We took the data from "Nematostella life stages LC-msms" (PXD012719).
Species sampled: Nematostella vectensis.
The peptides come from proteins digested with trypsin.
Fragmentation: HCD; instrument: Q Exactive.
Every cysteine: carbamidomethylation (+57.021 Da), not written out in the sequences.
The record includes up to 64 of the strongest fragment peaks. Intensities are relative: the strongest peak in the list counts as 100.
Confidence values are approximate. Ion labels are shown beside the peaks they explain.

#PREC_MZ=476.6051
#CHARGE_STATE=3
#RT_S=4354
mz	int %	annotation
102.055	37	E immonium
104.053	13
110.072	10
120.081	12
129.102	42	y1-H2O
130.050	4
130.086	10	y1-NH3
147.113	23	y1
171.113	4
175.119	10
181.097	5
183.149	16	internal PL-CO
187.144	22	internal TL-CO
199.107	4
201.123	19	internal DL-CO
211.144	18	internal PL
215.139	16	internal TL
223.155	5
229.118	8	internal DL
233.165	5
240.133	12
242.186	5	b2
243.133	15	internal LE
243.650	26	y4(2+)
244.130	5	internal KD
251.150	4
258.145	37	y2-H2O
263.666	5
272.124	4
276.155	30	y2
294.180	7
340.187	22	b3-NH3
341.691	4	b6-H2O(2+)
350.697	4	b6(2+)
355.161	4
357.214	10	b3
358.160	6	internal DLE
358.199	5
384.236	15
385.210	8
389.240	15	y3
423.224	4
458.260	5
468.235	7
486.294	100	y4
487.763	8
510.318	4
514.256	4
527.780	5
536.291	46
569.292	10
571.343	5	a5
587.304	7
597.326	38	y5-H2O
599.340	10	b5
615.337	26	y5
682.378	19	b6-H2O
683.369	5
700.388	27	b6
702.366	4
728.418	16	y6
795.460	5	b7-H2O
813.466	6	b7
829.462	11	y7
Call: IKDLETLEPLEK, 99%
Mods: none; Monoisotopic mass: 1426.7919 Da; Error: +1.1 ppm; Cleavages seen: 9 of 11; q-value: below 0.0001; Protein match: Acidic leucine-rich nuclear phosphoprotein 32 family member A (NEMVEDRAFT_v1g104042, A7S469); Measured neutral mass: 1426.793 Da; Order not shown by the fragments: I1-K2, L4-E5